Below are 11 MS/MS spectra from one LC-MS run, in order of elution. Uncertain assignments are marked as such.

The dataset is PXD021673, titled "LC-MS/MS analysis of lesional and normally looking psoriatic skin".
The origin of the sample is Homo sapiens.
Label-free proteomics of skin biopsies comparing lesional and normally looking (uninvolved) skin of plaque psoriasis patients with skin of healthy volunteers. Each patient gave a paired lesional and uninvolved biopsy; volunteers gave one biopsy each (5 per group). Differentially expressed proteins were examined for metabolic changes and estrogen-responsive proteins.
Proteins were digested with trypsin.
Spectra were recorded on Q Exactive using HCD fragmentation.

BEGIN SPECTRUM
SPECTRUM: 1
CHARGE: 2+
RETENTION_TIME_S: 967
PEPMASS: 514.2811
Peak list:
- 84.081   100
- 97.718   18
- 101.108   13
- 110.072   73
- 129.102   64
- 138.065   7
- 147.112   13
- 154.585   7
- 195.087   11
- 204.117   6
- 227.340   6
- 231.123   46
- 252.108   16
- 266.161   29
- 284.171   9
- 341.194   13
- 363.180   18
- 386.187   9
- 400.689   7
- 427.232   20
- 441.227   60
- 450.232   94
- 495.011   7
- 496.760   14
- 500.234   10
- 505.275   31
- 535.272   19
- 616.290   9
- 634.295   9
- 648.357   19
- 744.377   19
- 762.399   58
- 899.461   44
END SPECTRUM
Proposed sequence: KHNLGHGHK
Confidence: firm, 99%
Calculated monoisotopic mass: 1026.5471 Da
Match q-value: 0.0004
Measured neutral mass: 1026.548 Da
Fragment assignments: 84.081 imm(K-NH3), 101.108 a1, 110.072 imm(H), 129.102 y1-H2O, 147.112 y1, 195.087 internal-GH, 252.108 internal-HN, 266.161 b2, 284.171 y2, 341.194 y3, 363.180 b3-NH3, 441.227 b8 2+, 450.232 y8 2+, 505.275 parent-H2O 2+, 535.272 y5, 648.357 y6, 762.399 y7, 899.461 y8

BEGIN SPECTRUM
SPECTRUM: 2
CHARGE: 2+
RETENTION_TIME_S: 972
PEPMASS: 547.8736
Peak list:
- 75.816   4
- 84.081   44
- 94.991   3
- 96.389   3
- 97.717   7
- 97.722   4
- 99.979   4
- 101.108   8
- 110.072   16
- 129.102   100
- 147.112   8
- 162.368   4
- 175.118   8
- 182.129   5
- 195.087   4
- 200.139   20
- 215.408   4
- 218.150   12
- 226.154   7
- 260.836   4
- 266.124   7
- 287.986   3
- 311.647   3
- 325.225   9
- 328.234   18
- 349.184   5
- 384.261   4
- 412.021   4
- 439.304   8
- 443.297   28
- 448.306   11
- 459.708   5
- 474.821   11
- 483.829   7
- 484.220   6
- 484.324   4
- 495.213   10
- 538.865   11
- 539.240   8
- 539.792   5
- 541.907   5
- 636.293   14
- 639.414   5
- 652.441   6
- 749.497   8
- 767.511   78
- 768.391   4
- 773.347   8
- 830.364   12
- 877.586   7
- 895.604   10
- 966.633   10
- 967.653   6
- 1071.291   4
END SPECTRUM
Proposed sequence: KAKPVKPKAK
Confidence: firm, 99%
Calculated monoisotopic mass: 1093.7335 Da
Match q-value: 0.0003
Measured neutral mass: 1093.733 Da
Fragment assignments: 84.081 imm(K-NH3), 101.108 a1, 129.102 y1-H2O, 147.112 y1, 182.129 b2-H2O, 200.139 b2, 218.150 y2, 226.154 internal-KP, 325.225 internal-KPV, 328.234 b3, 384.261 y7 2+, 439.304 b8 2+, 443.297 y4, 448.306 y8 2+, 474.821 b9 2+, 483.829 y9 2+, 538.865 parent-H2O 2+, 652.441 b6, 749.497 b7, 767.511 y7, 877.586 b8, 895.604 y8, 966.633 y9

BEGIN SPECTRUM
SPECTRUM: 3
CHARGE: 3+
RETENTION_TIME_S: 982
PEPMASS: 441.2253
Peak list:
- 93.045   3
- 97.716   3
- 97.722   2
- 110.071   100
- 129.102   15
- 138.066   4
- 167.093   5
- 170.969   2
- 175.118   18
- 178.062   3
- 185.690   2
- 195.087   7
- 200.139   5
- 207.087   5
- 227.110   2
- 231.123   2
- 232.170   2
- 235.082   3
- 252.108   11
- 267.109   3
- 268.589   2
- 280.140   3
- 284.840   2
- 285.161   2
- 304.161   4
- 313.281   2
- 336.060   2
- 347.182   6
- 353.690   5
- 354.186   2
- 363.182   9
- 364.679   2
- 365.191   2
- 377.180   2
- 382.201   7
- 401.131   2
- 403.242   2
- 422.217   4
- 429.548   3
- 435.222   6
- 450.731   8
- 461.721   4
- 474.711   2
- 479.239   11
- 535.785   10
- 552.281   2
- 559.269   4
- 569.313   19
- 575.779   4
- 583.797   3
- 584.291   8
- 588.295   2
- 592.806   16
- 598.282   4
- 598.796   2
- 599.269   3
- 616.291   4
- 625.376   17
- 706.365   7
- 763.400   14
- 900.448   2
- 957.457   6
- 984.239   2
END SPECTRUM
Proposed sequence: HNLGHGHKHER
Confidence: firm, 99%
Calculated monoisotopic mass: 1320.6548 Da
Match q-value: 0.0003
Measured neutral mass: 1320.654 Da
Fragment assignments: 110.071 imm(H), 167.093 internal-GH-CO, 175.118 y1, 195.087 internal-GH, 235.082 b2-NH3, 252.108 b2, 267.109 internal-HE, 280.140 b5 2+, 285.161 y4 2+, 304.161 y2, 347.182 b3-H2O, 353.690 y5 2+, 365.191 b3, 377.180 b7 2+, 382.201 y6 2+, 422.217 b4, 435.222 parent-H2O 3+, 450.731 y7 2+, 479.239 y8 2+, 535.785 y9 2+, 552.281 y4-NH3, 559.269 b5, 569.313 y4, 583.797 y10-H2O 2+, 584.291 y10-NH3 2+, 588.295 a6, 592.806 y10 2+, 598.282 b6-H2O, 599.269 b6-NH3, 616.291 b6, 706.365 y5, 763.400 y6, 900.448 y7, 957.457 y8

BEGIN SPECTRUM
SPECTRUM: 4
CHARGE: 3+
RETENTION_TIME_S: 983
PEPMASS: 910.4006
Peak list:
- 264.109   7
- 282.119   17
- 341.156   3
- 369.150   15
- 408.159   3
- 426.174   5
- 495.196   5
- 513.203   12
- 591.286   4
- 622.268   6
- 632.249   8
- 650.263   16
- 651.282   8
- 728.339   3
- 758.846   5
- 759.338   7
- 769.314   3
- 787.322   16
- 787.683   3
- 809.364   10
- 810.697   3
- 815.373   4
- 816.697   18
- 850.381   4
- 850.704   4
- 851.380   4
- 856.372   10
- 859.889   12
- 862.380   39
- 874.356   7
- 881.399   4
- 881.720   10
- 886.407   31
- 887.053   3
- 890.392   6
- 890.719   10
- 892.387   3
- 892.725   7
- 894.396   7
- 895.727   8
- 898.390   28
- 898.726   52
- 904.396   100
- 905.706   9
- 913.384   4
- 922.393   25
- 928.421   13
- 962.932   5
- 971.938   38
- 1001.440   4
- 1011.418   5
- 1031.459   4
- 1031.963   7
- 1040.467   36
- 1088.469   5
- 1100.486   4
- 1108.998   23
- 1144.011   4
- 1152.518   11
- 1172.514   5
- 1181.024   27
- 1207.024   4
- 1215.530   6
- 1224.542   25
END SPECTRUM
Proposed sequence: SGHSGSHHSHTTSQGRSDASHGQSGSR
Confidence: firm, 99%
Calculated monoisotopic mass: 2728.1795 Da
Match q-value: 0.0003
Measured neutral mass: 2728.180 Da
Fragment assignments: 264.109 b3-H2O, 282.119 b3, 341.156 a4, 369.150 b4, 408.159 b5-H2O, 426.174 b5, 495.196 b6-H2O, 513.203 b6, 591.286 y6, 622.268 a7, 632.249 b7-H2O, 650.263 b7, 728.339 y7, 758.846 y15 2+, 769.314 b8-H2O, 787.322 b8, 809.364 y16 2+, 815.373 y8, 816.697 y24 3+, 851.380 y17-NH3 2+, 856.372 b17-NH3 2+, 859.889 y17 2+, 862.380 y25 3+, 874.356 b9, 886.407 y9, 904.396 parent-H2O 3+, 913.384 b18-H2O 2+, 922.393 b18 2+, 928.421 y18 2+, 962.932 y19-H2O 2+, 971.938 y19 2+, 1001.440 y10, 1011.418 b10, 1031.459 y20-H2O 2+, 1031.963 y20-NH3 2+, 1040.467 y20 2+, 1088.469 y11, 1100.486 y21-NH3 2+, 1108.998 y21 2+, 1144.011 y22-NH3 2+, 1152.518 y22 2+, 1172.514 y23-NH3 2+, 1181.024 y23 2+, 1215.530 y24-H2O 2+, 1224.542 y24 2+

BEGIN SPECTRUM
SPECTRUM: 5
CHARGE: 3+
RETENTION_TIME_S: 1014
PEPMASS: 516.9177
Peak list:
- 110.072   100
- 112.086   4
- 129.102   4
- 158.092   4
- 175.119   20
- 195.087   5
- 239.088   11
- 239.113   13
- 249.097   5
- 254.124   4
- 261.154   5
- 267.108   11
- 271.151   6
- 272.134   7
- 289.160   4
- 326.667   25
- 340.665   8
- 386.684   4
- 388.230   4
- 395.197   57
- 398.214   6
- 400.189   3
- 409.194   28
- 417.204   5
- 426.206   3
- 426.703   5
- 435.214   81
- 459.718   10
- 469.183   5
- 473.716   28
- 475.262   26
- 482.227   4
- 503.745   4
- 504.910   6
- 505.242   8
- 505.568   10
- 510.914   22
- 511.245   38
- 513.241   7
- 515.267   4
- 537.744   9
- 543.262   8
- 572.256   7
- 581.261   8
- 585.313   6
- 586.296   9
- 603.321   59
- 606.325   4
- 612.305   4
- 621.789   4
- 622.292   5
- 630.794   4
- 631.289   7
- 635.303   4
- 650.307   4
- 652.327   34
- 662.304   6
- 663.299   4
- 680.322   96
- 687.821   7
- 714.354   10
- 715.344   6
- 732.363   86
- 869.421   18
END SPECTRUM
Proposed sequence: GGRQGSHHEQSVNR
Confidence: firm, 99%
Calculated monoisotopic mass: 1547.7301 Da
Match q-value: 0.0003
Measured neutral mass: 1547.731 Da
Fragment assignments: 110.072 imm(H), 112.086 imm(R-NH3), 158.092 y1-NH3, 175.119 y1, 239.113 internal-HE-CO, 249.097 internal-HE-H2O, 254.124 b3-NH3, 267.108 internal-HE, 271.151 b3, 272.134 b6 2+, 289.160 y2, 340.665 b7 2+, 388.230 y3, 400.189 b8-H2O 2+, 409.194 b8 2+, 426.206 y7-H2O 2+, 426.703 y7-NH3 2+, 435.214 y7 2+, 473.716 b9 2+, 475.262 y4, 503.745 y8 2+, 510.914 parent-H2O 3+, 511.245 parent-NH3 3+, 515.267 a6, 537.744 b10 2+, 543.262 b6, 572.256 b11-H2O 2+, 581.261 b11 2+, 585.313 y5-H2O, 586.296 y5-NH3, 603.321 y5, 621.789 b12-H2O 2+, 622.292 b12-H2O 2+ 13C, 630.794 b12 2+, 631.289 y11-NH3 2+, 652.327 a7, 663.299 b7-NH3, 680.322 b7, 687.821 b13 2+, 714.354 y6-H2O, 732.363 y6, 869.421 y7

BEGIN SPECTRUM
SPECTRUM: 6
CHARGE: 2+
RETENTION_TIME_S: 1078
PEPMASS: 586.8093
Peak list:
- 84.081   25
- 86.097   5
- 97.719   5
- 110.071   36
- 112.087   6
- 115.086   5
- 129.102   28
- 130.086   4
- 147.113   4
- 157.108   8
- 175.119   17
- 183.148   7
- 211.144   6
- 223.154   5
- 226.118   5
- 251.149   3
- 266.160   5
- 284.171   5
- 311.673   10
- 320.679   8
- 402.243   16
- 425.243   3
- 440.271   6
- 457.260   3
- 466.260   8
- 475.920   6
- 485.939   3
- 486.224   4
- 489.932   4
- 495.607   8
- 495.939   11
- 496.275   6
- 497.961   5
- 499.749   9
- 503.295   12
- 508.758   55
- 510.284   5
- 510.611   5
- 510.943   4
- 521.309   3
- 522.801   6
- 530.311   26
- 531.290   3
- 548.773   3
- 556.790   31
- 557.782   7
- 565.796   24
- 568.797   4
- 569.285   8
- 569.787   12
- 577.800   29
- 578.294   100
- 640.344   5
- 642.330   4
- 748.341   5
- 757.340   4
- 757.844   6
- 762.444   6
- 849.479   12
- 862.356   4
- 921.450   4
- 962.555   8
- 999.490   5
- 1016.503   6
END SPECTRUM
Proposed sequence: REAEREVQR
Confidence: good, 90%
Calculated monoisotopic mass: 1171.6058 Da
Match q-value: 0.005
Measured neutral mass: 1171.604 Da
Fragment assignments: 112.087 imm(R-NH3), 157.108 y1-H2O, 175.119 y1, 402.243 y3, 486.224 b4, 499.749 b8 2+, 508.758 y8 2+, 531.290 y4, 577.800 parent-H2O 2+, 578.294 parent-NH3 2+, 642.330 b5, 999.490 y8-NH3, 1016.503 y8

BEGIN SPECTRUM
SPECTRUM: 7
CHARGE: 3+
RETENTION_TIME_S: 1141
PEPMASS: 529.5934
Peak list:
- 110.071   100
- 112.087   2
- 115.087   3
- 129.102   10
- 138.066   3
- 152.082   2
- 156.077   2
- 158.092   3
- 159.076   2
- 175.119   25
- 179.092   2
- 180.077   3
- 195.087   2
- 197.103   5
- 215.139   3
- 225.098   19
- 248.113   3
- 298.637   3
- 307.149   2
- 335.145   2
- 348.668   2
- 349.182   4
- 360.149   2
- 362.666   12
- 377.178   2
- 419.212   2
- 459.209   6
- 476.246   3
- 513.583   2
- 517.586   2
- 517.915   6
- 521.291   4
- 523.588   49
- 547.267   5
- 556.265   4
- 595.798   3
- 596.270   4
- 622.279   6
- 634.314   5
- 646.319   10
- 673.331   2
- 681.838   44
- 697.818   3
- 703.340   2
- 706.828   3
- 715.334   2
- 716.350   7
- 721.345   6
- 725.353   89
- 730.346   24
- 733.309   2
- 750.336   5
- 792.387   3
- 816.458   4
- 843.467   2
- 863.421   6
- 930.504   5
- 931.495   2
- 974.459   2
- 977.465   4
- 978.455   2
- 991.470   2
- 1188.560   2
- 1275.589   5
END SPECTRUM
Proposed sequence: HSATGRGQASSAVSDR
Confidence: firm, 99%
Calculated monoisotopic mass: 1585.7557 Da
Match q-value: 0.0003
Measured neutral mass: 1585.758 Da
Fragment assignments: 110.071 imm(H), 112.087 imm(R-NH3), 158.092 y1-NH3, 159.076 internal-SA, 175.119 y1, 197.103 a2, 225.098 b2, 360.149 y3-NH3, 377.178 y3, 476.246 y4, 523.588 parent-H2O 3+, 556.265 b12 2+, 595.798 y12 2+, 634.314 y6, 646.319 y13 2+, 673.331 y14-NH3 2+, 681.838 y14 2+, 697.818 b15-H2O 2+, 703.340 y7-H2O, 706.828 b15 2+, 716.350 y15-H2O 2+, 721.345 y7, 725.353 y15 2+, 792.387 y8, 977.465 y10

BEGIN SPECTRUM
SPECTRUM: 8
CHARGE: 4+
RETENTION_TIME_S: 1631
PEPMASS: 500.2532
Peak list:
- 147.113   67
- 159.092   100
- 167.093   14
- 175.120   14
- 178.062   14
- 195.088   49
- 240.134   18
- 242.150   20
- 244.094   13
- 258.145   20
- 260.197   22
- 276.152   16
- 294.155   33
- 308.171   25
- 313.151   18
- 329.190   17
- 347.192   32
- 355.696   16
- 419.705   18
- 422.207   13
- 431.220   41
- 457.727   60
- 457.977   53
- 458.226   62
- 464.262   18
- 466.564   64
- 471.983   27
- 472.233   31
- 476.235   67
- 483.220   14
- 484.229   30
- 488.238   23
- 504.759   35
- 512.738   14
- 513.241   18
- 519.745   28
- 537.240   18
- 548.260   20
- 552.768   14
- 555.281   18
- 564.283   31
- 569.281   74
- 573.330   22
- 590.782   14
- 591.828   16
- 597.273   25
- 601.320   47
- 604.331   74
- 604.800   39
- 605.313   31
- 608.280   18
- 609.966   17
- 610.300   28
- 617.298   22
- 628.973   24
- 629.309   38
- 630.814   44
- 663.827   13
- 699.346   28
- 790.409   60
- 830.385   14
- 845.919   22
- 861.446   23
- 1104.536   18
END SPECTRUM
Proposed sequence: LGHGVHHGVNEAWKEAEK
Confidence: firm, 99%
Calculated monoisotopic mass: 1996.9868 Da
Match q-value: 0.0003
Measured neutral mass: 1996.984 Da
Fragment assignments: 147.113 y1, 159.092 imm(W), 167.093 internal-GH-CO, 195.088 internal-GH, 244.094 internal-NE, 258.145 y2-H2O, 276.152 y2, 294.155 y5-NH3 2+, 308.171 b3, 347.192 y3, 457.727 y16 4+, 457.977 y16 4+ 13C, 458.226 y4-H2O, 464.262 b5, 466.564 y12 3+, 471.983 y17 4+, 472.233 y17 4+ 13C, 476.235 y4, 504.759 b10 2+, 552.768 y9 2+, 564.283 y15 3+, 569.281 b11 2+, 601.320 b6, 604.331 y5, 604.800 b12 2+, 609.966 y16 3+, 610.300 y16 3+ 13C, 628.973 y17 3+, 629.309 y17 3+ 13C, 630.814 y11 2+, 699.346 y12 2+, 790.409 y6, 845.919 y15 2+, 861.446 y7, 1104.536 y9

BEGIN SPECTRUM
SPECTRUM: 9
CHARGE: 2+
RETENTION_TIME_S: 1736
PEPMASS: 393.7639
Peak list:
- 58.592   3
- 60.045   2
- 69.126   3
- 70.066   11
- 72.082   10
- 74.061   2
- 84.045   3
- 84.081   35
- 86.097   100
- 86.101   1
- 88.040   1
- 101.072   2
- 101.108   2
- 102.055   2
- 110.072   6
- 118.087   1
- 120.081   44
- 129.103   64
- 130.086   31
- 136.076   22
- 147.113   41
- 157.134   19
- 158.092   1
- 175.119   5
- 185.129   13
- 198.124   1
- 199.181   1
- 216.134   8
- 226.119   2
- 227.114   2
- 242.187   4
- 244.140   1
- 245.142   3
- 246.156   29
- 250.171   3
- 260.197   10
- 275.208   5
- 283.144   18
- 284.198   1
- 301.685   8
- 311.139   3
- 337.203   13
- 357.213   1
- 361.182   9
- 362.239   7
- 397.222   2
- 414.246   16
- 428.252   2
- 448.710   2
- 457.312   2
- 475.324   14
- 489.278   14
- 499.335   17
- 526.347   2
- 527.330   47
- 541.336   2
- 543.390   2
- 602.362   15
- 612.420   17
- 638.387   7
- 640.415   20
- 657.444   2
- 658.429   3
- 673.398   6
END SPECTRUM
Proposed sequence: SRVAILK
Confidence: good, 95%
Calculated monoisotopic mass: 785.5123 Da
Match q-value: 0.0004
Measured neutral mass: 785.513 Da
Fragment assignments: 60.045 a1, 72.082 imm(V), 84.081 imm(K-NH3), 86.097 imm(L/I), 101.108 imm(K), 129.103 y1-H2O, 130.086 y1-NH3, 147.113 y1, 227.114 b2-NH3, 242.187 y2-H2O, 244.140 b2, 260.197 y2, 284.198 internal-VAI, 397.222 b4-NH3, 414.246 b4, 499.335 a5, 527.330 b5, 543.390 y5, 612.420 a6, 640.415 b6

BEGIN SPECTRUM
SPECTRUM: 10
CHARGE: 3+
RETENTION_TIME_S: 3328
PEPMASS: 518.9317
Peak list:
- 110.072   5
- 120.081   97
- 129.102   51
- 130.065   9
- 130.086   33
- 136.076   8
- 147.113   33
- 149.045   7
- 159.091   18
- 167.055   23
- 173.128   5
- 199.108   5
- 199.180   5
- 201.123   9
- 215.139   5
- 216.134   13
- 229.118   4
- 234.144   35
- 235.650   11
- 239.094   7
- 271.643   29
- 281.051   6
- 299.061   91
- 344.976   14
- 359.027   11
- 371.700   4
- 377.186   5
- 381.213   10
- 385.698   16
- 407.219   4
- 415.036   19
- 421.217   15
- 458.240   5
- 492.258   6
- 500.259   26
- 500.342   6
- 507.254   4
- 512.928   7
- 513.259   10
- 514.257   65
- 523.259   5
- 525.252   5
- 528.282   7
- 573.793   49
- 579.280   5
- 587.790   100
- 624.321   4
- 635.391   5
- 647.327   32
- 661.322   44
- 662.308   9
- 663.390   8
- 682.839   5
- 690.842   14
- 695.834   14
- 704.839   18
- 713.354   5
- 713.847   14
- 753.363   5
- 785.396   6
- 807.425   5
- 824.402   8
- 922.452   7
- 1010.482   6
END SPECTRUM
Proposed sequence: NRRDVEAWFFSK
Confidence: firm, 99%
Calculated monoisotopic mass: 1553.7739 Da
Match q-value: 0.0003
Measured neutral mass: 1553.773 Da
Fragment assignments: 120.081 imm(F), 129.102 y1-H2O, 130.086 y1-NH3, 147.113 y1, 159.091 imm(W), 201.123 internal-VE-CO, 216.134 y2-H2O, 229.118 internal-VE, 234.144 y2, 271.643 b4 2+, 377.186 b6-NH3 2+, 381.213 y3, 385.698 b6 2+, 421.217 b7 2+, 507.254 y8 2+, 512.928 parent-H2O 3+, 513.259 parent-NH3 3+, 514.257 b8 2+, 525.252 b4-NH3, 528.282 y4, 579.280 b9-NH3 2+, 587.790 b9 2+, 624.321 b5-NH3, 661.322 b10 2+, 695.834 b11-H2O 2+, 704.839 b11 2+, 753.363 b6-NH3, 785.396 y6, 824.402 b7-NH3, 1010.482 b8-NH3

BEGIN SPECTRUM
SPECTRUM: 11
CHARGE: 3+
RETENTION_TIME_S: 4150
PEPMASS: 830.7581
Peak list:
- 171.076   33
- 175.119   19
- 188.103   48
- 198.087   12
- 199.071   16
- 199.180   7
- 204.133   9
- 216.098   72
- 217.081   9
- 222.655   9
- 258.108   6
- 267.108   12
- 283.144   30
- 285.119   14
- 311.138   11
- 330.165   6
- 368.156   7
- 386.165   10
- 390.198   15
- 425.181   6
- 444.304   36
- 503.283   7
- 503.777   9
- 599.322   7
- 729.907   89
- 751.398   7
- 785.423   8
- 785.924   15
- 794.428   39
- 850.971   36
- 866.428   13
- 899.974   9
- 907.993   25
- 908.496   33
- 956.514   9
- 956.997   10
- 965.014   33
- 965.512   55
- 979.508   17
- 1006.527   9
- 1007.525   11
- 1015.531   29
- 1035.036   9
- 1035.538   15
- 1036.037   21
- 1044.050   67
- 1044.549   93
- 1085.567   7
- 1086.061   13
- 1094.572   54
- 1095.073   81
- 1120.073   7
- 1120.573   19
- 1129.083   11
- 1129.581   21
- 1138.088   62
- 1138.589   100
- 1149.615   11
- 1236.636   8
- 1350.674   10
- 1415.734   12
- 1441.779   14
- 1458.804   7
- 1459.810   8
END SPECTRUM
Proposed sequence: none found
Measured neutral mass: 2489.252 Da